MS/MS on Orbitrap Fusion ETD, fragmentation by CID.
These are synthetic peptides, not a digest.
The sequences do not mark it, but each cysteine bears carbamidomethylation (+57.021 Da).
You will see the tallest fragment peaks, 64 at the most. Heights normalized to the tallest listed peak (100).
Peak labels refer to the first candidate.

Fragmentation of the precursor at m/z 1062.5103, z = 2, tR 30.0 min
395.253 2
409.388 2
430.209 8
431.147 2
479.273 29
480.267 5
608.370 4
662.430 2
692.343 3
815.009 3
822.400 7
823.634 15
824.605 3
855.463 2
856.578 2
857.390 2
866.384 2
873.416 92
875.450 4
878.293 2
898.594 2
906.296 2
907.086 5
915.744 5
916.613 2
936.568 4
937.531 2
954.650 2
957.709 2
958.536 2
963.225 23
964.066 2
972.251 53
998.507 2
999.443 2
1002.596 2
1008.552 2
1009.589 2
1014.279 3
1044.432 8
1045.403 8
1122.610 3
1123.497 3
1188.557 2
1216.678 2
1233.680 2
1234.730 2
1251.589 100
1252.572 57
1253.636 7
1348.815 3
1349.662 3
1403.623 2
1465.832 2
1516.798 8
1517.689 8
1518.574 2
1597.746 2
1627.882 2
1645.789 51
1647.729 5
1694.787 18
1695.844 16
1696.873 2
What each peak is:
1188.557 y11+
1403.623 y13+ +SQ
1597.746 y15+ +PP
1694.787 y16+ +P
1251.589 b12+
1645.789 b16+
Sequence: KATEPPPSQEGEPPAEPSIY (weak)